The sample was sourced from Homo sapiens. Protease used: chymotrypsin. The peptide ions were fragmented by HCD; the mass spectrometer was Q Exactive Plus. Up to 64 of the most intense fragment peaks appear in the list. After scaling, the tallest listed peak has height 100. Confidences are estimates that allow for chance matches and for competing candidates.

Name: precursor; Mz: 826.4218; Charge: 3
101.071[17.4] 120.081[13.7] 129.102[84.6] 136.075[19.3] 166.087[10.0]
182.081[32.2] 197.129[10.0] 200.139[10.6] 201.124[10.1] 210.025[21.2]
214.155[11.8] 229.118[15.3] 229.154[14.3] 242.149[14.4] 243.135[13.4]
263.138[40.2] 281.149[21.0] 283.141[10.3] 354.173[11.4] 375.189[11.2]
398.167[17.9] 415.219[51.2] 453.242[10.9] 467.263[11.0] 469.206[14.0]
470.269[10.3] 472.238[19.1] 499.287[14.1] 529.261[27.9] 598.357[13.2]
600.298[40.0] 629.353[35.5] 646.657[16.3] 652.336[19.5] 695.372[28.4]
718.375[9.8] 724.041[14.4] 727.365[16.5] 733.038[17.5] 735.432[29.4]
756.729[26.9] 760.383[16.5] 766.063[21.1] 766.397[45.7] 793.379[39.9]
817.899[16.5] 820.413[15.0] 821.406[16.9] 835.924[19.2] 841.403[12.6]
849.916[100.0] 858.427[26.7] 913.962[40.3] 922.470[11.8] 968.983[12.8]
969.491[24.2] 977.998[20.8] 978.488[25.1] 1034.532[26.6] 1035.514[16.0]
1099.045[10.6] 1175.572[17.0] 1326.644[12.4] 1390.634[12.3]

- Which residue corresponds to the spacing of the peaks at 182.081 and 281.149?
  A residue mass of 99.068, that of valine (V), matches the observed gap of 99.068.

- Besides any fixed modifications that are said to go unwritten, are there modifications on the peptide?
  None to report.

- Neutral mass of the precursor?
  Evaluating 3 × (m/z − 1.00728) gives 2476.244 Da.

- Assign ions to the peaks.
  182.081,y1 +Y
281.149,y2 +V
718.375,y11²⁺
200.139,b2 +KA
470.269,b5 +NGV
793.379,b14²⁺
849.916,b15²⁺ +I
913.962,b16²⁺ +K
977.998,b17²⁺ +Q
1034.532,b18²⁺ +I
1099.045,b19²⁺ +E
263.138,y2-H2O
354.173,b4-NH3
453.242,b5-NH3
841.403,b15-NH3²⁺
968.983,b17-H2O²⁺
969.491,b17-NH3²⁺
820.413,precursor-H2O³⁺
499.287,internal-EIKQ
101.071,imm Q
136.075,imm Y

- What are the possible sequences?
  KANGVLNTEDREEEIKQIEVY
Probability correct: 99%

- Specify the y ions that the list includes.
  y1, y2 and y11.

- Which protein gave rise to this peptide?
  ERC protein 2 (ERC2, O15083), residues 405 to 425.

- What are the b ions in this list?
  b2, b5, b14, b15, b16, b17, b18 and b19.